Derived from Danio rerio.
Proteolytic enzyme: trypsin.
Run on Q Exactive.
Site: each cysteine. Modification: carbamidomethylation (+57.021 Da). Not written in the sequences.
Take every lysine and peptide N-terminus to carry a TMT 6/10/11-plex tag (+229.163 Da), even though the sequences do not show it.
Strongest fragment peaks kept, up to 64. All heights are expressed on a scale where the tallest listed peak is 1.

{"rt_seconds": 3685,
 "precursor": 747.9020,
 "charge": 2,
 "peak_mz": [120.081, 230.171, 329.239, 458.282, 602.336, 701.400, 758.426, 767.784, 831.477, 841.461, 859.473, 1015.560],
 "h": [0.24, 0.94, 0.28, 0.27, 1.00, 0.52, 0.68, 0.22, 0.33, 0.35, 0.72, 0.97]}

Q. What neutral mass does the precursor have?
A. Using (m/z − 1.00728) × 2, the mass is 1493.789 Da.

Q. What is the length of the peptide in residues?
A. Length: 13 residues.

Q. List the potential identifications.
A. VEGSVGTVGISNF
Posterior probability: 99%

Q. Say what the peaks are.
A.
immonium F: 120.081
cleaved tag: 230.171
b_1: 329.239
b_2: 458.282
b_4: 602.336
b_5: 701.400
b_6: 758.426
a_7: 831.477
b_7-H2O: 841.461
b_7: 859.473
b_9: 1015.560